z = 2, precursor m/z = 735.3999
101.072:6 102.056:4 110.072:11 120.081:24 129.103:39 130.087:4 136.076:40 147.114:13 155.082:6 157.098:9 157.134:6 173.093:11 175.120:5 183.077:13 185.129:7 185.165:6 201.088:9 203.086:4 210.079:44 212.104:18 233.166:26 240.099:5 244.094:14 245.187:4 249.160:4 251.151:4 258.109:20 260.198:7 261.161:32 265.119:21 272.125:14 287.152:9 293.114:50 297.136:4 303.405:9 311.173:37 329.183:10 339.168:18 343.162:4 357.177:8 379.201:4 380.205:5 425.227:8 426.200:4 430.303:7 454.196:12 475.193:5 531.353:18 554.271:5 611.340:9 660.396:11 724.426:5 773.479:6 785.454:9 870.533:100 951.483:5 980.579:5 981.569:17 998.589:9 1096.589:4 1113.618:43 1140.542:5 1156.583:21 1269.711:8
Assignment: EAGVDQPLETGLLK
Certainty: 0.99
Modifications: none
Theoretical neutral mass: 1468.7773 Da
Explained intensity: 48%
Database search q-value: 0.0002
From protein: Serpin, putative (Spn43Ab, Q9U5W8)
Protein positions: 343-356
Species: Drosophila melanogaster
Neutral mass: 1468.785 Da
Order not fixed by the main ion series: E1-A2, G11-L12
Peak annotations:
101.072 6 Imm-Q
102.056 4 a1
110.072 11 unknown
120.081 24 unknown
129.103 39 y1-H2O
130.087 4 y1-NH3
136.076 40 unknown
147.114 13 y1
155.082 6 unknown
157.098 9 unknown
157.134 6 unknown
173.093 11 a2
175.120 5 unknown
183.077 13 b2-H2O
185.129 7 unknown
185.165 6 unknown
201.088 9 b2
203.086 4 unknown
210.079 44 unknown
212.104 18 unknown
233.166 26 unknown
240.099 5 b3-H2O
244.094 14 unknown
245.187 4 unknown
249.160 4 unknown
251.151 4 unknown
258.109 20 b3
260.198 7 y2
261.161 32 unknown
265.119 21 unknown
272.125 14 internal-GVD
287.152 9 unknown
293.114 50 unknown
297.136 4 unknown
303.405 9 unknown
311.173 37 unknown
329.183 10 a4
339.168 18 b4-H2O
343.162 4 internal-VDQ
357.177 8 b4
379.201 4 unknown
380.205 5 unknown
425.227 8 unknown
426.200 4 unknown
430.303 7 y4
454.196 12 b5-H2O
475.193 5 unknown
531.353 18 y5
554.271 5 unknown
611.340 9 internal-PLETGL
660.396 11 y6
724.426 5 unknown
773.479 6 y7
785.454 9 unknown
870.533 100 y8
951.483 5 unknown
980.579 5 y9-H2O
981.569 17 y9-NH3
998.589 9 y9
1096.589 4 y10-NH3
1113.618 43 y10
1140.542 5 unknown
1156.583 21 unknown
1269.711 8 y12

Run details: Sample: Drosophila melanogaster. The protease used was trypsin. Fragmentation was carried out by HCD.